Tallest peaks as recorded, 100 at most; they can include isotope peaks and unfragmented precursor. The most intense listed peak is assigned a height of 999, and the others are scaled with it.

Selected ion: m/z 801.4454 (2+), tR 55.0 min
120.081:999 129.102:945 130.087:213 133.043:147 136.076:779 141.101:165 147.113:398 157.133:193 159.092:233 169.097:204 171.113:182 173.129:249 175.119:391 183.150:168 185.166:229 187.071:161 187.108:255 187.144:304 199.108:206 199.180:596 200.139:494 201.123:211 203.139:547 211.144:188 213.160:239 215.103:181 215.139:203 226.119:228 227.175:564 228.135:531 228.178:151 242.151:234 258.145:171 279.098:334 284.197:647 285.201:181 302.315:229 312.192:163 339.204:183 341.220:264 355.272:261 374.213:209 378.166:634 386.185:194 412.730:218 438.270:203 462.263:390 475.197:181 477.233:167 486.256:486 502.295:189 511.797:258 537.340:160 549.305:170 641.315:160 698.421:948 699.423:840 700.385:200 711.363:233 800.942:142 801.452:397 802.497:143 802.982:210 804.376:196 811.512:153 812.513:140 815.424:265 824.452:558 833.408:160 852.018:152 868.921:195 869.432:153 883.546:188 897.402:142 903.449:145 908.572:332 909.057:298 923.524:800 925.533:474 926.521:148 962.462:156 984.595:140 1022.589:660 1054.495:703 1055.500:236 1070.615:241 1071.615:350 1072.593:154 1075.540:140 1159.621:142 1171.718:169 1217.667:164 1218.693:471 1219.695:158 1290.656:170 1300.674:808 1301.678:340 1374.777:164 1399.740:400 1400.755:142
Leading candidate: KEDLPQLVVYDVLA
Assignment confidence: almost certain
Elemental formula: C74H120N16O23
Calculated monoisotopic mass: 1600.8712 Da
Explained intensity: 30%
Source protein: Protein disulfide isomerase PDI2 (QR46_2940, A0A132NSS0)
Location: 293-306
Protein's organism: Giardia duodenalis
Neutral mass: 1600.876 Da
Identified fragments: [(136.076, "Y immonium"), (203.139, "y2"), (258.145, "b2"), (284.197, "y3-H2O"), (285.201, "y3-H2O 13C"), (339.204, "int LPQ"), (341.220, "int QLV"), (378.166, "int VYD"), (412.730, "b7^2+"), (438.270, "int PQLV"), (462.263, "b8^2+"), (477.233, "int VVYD"), (486.256, "b4"), (511.797, "b9^2+"), (537.340, "int PQLVV"), (711.363, "b6"), (824.452, "b7"), (923.524, "b8"), (1022.589, "b9"), (1300.674, "b11"), (1301.678, "b11 13C"), (1399.740, "b12"), (1400.755, "b12 13C")]

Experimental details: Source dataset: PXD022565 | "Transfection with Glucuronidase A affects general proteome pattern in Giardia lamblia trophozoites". The sample was prepared from Giardia duodenalis assemblage B. Conditions of this sample: strain: WBC6; material: trophozoites; genotype: wild type (untransfected); medium: modified TYI-S-33. The peptides come from proteins digested with trypsin. These are HCD spectra acquired on Q Exactive HF.